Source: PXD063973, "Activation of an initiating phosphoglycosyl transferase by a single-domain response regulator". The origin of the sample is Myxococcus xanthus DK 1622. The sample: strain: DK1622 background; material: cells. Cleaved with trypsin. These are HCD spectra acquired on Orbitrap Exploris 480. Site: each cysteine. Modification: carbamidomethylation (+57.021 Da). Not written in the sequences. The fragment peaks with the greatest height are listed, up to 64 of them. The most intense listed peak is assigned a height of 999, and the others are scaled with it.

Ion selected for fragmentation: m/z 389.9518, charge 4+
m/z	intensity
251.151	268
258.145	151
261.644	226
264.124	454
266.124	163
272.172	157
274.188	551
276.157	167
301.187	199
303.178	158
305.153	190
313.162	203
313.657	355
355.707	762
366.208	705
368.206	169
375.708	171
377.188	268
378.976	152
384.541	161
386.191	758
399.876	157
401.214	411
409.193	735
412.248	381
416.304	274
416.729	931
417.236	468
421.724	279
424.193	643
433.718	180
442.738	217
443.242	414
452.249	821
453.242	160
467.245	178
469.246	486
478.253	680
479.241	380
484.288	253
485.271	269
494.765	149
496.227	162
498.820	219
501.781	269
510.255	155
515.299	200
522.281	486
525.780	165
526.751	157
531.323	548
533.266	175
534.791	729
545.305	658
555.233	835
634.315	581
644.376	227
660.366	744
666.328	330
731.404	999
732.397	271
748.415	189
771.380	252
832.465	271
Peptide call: SAHQMVATAEDLKR
Estimated confidence: high
Not ruled out: none
Theoretical neutral mass: 1555.7777 Da
Precursor mass error: +0.3 ppm
Intensity explained: 29%
Protein's organism: Myxococcus xanthus
Annotation:
| m/z | ion |
|---|---|
| 531.323 | y4 |
| 660.366 | y5 |
| 731.404 | y6 |
| 366.208 | y6^2 |
| 416.729 | y7^2 |
| 452.249 | y8^2 |
| 501.781 | y9^2 |
| 424.193 | b4 |
| 555.233 | b5 |
| 443.242 | y8-H2O^2 |